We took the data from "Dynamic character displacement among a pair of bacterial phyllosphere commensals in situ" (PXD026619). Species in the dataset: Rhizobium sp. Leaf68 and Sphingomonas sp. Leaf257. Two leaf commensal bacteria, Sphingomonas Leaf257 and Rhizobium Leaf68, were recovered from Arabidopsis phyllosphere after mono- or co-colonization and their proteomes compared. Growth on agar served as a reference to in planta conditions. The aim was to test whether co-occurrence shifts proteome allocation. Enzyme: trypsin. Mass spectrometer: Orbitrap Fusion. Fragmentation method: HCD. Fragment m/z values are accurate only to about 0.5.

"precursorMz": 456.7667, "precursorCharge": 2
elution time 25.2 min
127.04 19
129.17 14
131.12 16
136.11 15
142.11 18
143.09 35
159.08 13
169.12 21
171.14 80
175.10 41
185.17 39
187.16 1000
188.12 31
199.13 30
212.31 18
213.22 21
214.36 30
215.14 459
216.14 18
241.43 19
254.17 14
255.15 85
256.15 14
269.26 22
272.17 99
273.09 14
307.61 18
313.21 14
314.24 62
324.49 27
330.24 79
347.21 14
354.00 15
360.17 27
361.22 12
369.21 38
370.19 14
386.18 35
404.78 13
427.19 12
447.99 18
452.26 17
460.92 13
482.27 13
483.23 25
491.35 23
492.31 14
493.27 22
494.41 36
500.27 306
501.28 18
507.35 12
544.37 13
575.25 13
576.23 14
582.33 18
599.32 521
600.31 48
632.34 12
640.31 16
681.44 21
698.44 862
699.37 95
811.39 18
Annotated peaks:
a2+: 187.16
y6+: 698.44
y5+: 599.32
b2+: 215.14
y4+: 500.27
y2+: 272.17
y6+ isotope: 699.37
y2-NH3+: 255.15
b3+: 314.24
y5+ isotope: 600.31
y1+: 175.10
y3-NH3+: 369.21
y3+: 386.18
y4-NH3+: 483.23
y6-NH3+: 681.44
y4+ isotope: 501.28
Proposed peptides:
#1 TLVVNNPR, probability 99%
PTMs: none
Molecular formula: C39H69N13O12
Calculated mass: 911.5189 Da
Cleavages seen: 6 of 7
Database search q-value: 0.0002
Protein: Glutathione synthetase (gshB, A0A7Y7QTA2)
Protein positions: 113-120
Precursor neutral mass: 911.519 Da